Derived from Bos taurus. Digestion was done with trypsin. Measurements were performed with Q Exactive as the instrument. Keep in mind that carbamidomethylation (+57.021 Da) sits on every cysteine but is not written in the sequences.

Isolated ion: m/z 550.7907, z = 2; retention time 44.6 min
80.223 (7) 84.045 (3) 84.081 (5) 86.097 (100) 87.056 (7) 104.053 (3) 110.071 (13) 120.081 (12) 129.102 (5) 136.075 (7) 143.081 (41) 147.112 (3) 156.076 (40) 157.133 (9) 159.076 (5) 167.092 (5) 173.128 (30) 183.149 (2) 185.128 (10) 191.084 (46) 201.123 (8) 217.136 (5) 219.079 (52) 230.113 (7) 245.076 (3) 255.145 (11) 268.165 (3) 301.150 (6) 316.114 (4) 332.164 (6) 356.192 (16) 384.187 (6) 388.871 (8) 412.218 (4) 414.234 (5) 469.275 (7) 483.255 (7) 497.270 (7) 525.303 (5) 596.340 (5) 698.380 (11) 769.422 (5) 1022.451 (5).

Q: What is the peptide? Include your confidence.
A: SMIASAAITVH [high]

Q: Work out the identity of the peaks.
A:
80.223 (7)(?) 84.045 (3)(?) 84.081 (5)(?) 86.097 (100)(imm. L/I) 87.056 (7)(?) 104.053 (3)(imm. M) 110.071 (13)(imm. H) 120.081 (12)(?) 129.102 (5)(?) 136.075 (7)(?) 143.081 (41)(internal AA) 147.112 (3)(?) 156.076 (40)(y1) 157.133 (9)(internal IA-CO) 159.076 (5)(internal AS) 167.092 (5)(?) 173.128 (30)(internal TV-CO) 183.149 (2)(?) 185.128 (10)(internal IA) 191.084 (46)(a2) 201.123 (8)(internal TV) 217.136 (5)(?) 219.079 (52)(b2) 230.113 (7)(internal ASA) 245.076 (3)(?) 255.145 (11)(y2) 268.165 (3)(?) 301.150 (6)(internal ASAA) 316.114 (4)(?) 332.164 (6)(b3) 356.192 (16)(y3) 384.187 (6)(?) 388.871 (8)(?) 412.218 (4)(?) 414.234 (5)(?) 469.275 (7)(y4) 483.255 (7)(?) 497.270 (7)(?) 525.303 (5)(?) 596.340 (5)(?) 698.380 (11)(y7) 769.422 (5)(y8) 1022.451 (5)(?).

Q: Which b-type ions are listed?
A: b2 and b3.

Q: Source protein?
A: CD166 antigen (ALCAM, Q9BH13), residues 320 to 330.

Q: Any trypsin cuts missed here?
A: The peptide contains none.

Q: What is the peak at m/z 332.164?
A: For m/z 332.164, the assignment is b3: the first 3 residues (SMI), charge 1+.